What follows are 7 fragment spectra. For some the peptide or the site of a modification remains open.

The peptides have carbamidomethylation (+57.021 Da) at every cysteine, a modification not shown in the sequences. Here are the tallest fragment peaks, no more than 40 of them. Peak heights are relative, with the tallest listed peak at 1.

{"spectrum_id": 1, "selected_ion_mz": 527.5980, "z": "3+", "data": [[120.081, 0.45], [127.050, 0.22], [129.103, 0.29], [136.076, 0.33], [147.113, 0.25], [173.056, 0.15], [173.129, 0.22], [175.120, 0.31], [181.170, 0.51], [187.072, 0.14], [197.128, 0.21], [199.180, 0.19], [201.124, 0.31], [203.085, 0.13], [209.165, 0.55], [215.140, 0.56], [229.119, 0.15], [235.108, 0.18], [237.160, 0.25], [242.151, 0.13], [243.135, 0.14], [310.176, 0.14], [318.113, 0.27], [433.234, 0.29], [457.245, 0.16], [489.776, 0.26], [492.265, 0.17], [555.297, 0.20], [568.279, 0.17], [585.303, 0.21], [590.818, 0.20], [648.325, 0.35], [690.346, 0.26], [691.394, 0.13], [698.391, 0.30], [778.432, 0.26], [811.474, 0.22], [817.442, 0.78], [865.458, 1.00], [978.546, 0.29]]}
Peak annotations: y1+ +R 175.120; y4+ +SMV 492.265; y6+ +AK 691.394; y7+ +S 778.432; y8+ +S 865.458; y8++ 433.234; y9+ +I 978.546; y9++ 489.776; y10++ +M 555.297; y11++ +A 590.818; y12++ +D 648.325; b2+ +GD 173.056; internal DAM 318.113
Proposed sequence: GDIDAMISSAKSMVR (almost certain, 99%)
Mass error: +1.5 ppm
Share of listed intensity explained: 34%
Backbone bonds with an ion: 10 of 14
Taxon: Homo sapiens
Residues whose order the peaks leave open: G1-D2, A10-K11, S12-V14

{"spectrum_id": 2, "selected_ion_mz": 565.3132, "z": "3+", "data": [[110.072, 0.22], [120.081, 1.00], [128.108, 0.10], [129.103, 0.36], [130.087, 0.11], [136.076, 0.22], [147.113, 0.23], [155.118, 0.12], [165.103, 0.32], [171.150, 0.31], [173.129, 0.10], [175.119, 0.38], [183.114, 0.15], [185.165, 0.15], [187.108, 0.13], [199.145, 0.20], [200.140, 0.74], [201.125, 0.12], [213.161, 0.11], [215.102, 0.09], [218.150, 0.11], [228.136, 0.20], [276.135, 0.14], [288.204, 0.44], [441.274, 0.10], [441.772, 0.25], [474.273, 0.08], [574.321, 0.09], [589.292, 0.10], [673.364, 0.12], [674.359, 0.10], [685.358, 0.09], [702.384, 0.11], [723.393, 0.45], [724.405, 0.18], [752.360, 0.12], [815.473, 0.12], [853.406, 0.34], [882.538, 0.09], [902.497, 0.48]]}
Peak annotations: y1+ +R 175.119; y6+ 723.393; b2+ +VV 199.145; a2+ 171.150; immonium H 110.072
Proposed sequence: VVLVSSASDIPVQSHR (about even, 60%); other (about even, 40%)

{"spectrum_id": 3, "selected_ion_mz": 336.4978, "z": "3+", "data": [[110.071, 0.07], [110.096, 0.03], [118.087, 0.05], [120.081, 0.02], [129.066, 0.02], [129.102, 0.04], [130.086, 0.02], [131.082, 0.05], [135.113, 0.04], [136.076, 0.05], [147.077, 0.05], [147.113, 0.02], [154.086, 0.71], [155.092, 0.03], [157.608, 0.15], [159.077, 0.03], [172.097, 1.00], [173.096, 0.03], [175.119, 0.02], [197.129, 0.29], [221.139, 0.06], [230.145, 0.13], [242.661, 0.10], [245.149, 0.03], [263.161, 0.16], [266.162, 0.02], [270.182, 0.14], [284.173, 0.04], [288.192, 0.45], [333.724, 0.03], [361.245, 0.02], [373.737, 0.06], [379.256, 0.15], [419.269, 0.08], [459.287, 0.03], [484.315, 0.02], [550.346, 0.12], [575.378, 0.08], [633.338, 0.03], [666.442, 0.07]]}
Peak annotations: y1+ +K 147.113; y2+ +H 284.173; y5+ +YSV 633.338; y1-H2O+ 129.102; y1-NH3+ 130.086; y2-H2O+ 266.162; a2+ 147.077; immonium H 110.071; immonium Y 136.076
Proposed sequence: SSAEYSVHK (highly likely, 90%)
Mass error: -0.4 ppm
Share of listed intensity explained: 8%
Backbone bonds with an ion: 3 of 8
Taxon: Homo sapiens
Residues whose order the peaks leave open: S1-E4, Y5-V7

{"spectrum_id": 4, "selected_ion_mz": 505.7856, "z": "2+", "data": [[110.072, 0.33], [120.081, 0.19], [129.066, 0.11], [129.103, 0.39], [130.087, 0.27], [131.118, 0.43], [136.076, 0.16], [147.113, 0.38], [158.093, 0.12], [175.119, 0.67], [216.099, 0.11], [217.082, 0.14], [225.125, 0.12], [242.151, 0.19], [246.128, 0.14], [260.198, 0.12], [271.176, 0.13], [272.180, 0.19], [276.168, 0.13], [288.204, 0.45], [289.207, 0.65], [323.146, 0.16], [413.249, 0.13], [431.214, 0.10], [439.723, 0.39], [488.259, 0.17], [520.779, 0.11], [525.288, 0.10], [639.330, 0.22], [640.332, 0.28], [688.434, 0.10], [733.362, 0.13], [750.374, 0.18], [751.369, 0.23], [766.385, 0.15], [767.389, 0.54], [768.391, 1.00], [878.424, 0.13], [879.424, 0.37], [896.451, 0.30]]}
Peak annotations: y1+ +K 147.113; y2+ +I 260.198; y6+ 688.434; y7++ +H 413.249; b3+ +ANH 323.146; b7+ 751.369; y1-H2O+ 129.103; y1-NH3+ 130.087; b7-H2O+ 733.362; a2+ 158.093; immonium H 110.072
Proposed sequence: ANHIESVIK (almost certain, 99%)
Mass error: +1.0 ppm
Share of listed intensity explained: 23%
Backbone bonds with an ion: 4 of 8
Taxon: Homo sapiens
Residues whose order the peaks leave open: A1-N2, I4-V7

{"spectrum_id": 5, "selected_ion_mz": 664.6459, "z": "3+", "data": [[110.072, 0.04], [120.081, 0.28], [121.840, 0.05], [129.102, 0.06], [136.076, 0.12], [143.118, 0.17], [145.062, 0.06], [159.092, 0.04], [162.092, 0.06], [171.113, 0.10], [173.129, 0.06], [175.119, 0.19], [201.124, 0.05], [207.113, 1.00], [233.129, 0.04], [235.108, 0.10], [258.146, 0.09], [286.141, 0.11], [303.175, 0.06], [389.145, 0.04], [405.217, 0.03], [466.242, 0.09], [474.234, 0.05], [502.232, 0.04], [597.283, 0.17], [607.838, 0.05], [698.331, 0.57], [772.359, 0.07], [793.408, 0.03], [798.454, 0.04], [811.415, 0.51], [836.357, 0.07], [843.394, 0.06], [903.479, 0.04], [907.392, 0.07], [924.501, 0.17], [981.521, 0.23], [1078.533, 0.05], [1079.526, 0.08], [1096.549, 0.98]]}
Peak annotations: y1+ +R 175.119; y7+ 836.357; y8+ +A 907.392; b2+ +GI 171.113; b3+ +S 258.146; y7-CH4SO+ 772.359; y8-CH4SO+ 843.394; y9-NH3++ 502.232; a2+ 143.118; immonium F 120.081; immonium Y 136.076
Proposed sequence: GISPYFGYSIAGNM(+15.99)DLDR (highly likely, 90%)
Mass error: +3.2 ppm
Share of listed intensity explained: 21%
Backbone bonds with an ion: 5 of 17
Taxon: Homo sapiens
Residues whose order the peaks leave open: G1-I2, P4-I10, G12-D17

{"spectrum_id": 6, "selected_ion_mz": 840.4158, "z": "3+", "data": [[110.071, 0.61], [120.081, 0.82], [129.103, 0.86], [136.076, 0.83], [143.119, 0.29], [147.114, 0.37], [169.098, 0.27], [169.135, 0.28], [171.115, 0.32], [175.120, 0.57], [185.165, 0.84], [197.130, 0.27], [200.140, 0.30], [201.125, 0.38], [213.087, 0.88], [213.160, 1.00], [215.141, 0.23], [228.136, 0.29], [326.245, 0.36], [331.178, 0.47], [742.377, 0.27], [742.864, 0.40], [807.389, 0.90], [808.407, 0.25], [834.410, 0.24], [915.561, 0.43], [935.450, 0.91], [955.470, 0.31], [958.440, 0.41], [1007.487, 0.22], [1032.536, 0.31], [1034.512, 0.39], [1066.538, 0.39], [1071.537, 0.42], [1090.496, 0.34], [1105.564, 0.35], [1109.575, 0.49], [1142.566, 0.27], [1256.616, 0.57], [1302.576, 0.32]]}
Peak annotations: y1+ +R 175.120; y10+ 1032.536; b8-H2O+ 808.407; parent-H2O+++ 834.410
Proposed sequence: QEELGAVVDKEM(+15.99)AATSAAIEDAVR (about even, 60%); other (about even, 40%)

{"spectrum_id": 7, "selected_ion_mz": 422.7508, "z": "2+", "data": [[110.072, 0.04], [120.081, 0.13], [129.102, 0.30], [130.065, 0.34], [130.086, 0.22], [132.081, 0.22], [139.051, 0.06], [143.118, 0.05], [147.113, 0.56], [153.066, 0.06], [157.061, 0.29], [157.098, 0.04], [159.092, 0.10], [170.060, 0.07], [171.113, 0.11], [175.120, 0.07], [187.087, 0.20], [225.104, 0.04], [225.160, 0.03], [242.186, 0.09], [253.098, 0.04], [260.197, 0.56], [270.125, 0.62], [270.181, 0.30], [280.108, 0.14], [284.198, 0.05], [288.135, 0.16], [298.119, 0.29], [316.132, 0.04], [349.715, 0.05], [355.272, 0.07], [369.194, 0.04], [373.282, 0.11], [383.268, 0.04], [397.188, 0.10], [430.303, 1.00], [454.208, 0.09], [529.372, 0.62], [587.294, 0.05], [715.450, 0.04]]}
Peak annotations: y1+ +K 147.113; y2+ +L 260.197; y3+ +L 373.282; y4+ +G 430.303; y5+ +V 529.372; y6+ +W 715.450; b2+ +EW 316.132; y1-H2O+ 129.102; y1-NH3+ 130.086; y2-H2O+ 242.186; y3-H2O+ 355.272; y6-NH3++ 349.715; b2-H2O+ 298.119; b3-H2O+ 397.188; b4-H2O+ 454.208; a2+ 288.135; internal GL-CO 143.118; internal VG 157.098; internal GL 171.113; internal VGL 270.181; internal GLL 284.198; internal VGLL 383.268; immonium W 159.092
Proposed sequence: EWVGLLK (almost certain, 99%)
Mass error: +1.9 ppm
Share of listed intensity explained: 67%
Backbone bonds with an ion: 6 of 6
Taxon: Homo sapiens
Residues whose order the peaks leave open: none

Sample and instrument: Sample organism: Homo sapiens. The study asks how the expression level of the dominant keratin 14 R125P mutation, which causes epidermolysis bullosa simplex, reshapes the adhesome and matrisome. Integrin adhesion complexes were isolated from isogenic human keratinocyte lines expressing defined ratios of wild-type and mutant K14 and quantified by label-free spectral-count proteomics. Sample details: material: integrin adhesion complexes from keratinocytes; time: 72 h culture; extract: DTBP-crosslinked integrin adhesion complex isolation, in-gel trypsin digestion. The peptides result from digestion with trypsin. Instrument for these spectra: Q Exactive HF.